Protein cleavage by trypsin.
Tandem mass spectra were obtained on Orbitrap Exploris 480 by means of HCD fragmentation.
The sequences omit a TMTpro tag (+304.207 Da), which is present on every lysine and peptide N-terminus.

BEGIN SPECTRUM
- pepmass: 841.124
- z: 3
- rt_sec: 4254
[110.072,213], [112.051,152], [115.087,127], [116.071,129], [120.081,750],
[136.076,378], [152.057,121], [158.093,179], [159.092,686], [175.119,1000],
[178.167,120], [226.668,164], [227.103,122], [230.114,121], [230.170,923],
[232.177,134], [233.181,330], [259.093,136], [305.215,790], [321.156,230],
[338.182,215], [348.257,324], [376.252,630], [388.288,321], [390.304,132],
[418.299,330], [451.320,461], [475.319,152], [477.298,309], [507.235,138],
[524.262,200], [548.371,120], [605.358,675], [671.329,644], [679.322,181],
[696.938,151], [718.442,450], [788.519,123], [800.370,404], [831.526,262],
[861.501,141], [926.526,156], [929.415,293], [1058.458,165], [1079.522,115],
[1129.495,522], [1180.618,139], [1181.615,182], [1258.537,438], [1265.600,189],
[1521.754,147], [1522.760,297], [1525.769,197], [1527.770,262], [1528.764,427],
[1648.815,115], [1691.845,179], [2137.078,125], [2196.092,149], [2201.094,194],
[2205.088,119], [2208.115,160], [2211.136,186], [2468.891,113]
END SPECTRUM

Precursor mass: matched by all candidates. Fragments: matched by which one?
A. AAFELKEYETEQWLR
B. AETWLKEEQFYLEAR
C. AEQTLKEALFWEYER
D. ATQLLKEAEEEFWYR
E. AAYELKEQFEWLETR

Answer: D (ATQLLKEAEEEFWYR). Matched b and y ion counts: 2 for A, 2 for B, 3 for C, 16 for D and 2 for E.

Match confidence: high
Ion assignments:
immonium F: 120.081
immonium Y: 136.076
y1-NH3: 158.093
immonium W: 159.092
y1: 175.119
int TQ: 230.114
int EE: 259.093
tag ion: 305.215
y2-NH3: 321.156
y2: 338.182
a1: 348.257
b1: 376.252
b2: 477.298
y3-NH3: 507.235
y3: 524.262
b3: 605.358
y4: 671.329
b7++: 696.938
b4: 718.442
int LLKE: 788.519
y5: 800.370
b5: 831.526
b10++: 861.501
y6: 929.415
y7: 1058.458
y8: 1129.495
y9: 1258.537